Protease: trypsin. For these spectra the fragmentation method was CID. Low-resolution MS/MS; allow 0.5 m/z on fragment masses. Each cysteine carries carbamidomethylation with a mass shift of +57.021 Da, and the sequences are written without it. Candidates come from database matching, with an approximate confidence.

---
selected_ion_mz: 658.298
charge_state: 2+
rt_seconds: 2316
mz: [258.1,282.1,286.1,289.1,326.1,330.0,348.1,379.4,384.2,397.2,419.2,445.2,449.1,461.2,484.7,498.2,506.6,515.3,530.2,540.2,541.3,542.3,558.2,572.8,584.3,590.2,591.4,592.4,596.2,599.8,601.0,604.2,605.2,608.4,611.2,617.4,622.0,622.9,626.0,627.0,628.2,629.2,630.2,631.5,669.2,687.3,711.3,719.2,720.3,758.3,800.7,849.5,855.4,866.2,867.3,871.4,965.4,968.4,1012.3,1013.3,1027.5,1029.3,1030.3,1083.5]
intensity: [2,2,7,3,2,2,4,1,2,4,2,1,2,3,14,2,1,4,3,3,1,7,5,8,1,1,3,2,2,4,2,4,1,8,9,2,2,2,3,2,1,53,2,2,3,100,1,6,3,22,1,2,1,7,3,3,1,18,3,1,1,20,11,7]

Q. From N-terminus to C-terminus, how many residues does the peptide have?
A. Number of residues: 12.

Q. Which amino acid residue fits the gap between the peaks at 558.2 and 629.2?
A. It works out to 71.0, which fits alanine (A) (residue mass 71.0).

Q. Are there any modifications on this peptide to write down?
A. Modifications to report: none.

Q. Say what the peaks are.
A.
* 289.1 = y2
* 461.2 = y4
* 590.2 = y5
* 687.3 = y6
* 758.3 = y7
* 871.4 = y8
* 968.4 = y9
* 484.7 = y9^2
* 1083.5 = y10
* 542.3 = y10^2
* 348.1 = b3
* 558.2 = b5
* 629.2 = b6
* 669.2 = y6-18
* 330.0 = b3-18
* 540.2 = b5-18
* 611.2 = b6-18
* 530.2 = a5
* 541.3 = b5-18 M+1
* 630.2 = b6 M+1

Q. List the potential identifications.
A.
#1 MTDPLAPEGDNR [confident]